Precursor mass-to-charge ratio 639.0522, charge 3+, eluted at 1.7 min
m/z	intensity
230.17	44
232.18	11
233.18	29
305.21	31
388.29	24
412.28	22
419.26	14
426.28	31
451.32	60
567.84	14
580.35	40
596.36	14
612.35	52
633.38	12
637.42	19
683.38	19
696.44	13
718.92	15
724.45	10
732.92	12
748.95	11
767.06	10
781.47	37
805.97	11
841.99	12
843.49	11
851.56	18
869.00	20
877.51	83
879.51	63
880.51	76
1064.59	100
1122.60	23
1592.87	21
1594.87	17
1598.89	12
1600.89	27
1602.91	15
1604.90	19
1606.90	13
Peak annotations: 305.21 [whole tag] | 419.26 [b1] | 426.28 [b2++] | 451.32 [y1] | 567.84 [b5++] | 596.36 [b6++] | 633.38 [precursor-NH3+++] | 637.42 [y3] | 683.38 [b8++] | 724.45 [y4] | 732.92 [b9++] | 748.95 [y9++] | 781.47 [y5] | 851.56 [b2] | 1064.59 [y8]
Best candidate: [TMTpro]-NK[TMTpro]PGEGSSVK[TMTpro]
Match confidence: near certain, 99%
Other possibilities: none
PTMs: a TMTpro tag on the N-terminus, a TMTpro tag on K2 and a TMTpro tag on K10
Calculated mass: 1914.1356 Da
Mass error: -0.4 ppm
Intensity explained: 37%
Backbone bonds with an ion: 7 of 9
Source protein: A-kinase anchor protein 7 isoforms alpha and beta (AKAP7, O43687)
Precursor neutral mass: 1914.135 Da
Order not shown by the fragments: P3-E5

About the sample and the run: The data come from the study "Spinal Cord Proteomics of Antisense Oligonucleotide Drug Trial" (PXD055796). Sampled organism(s): Homo sapiens. Sample conditions: run type: fraction series; material: spinal cord tissue; extract: high-pH reversed-phase peptide fraction; fraction: 06. Digestion: trypsin. For these measurements the instrument was Orbitrap Astral and fragmentation was done by HCD.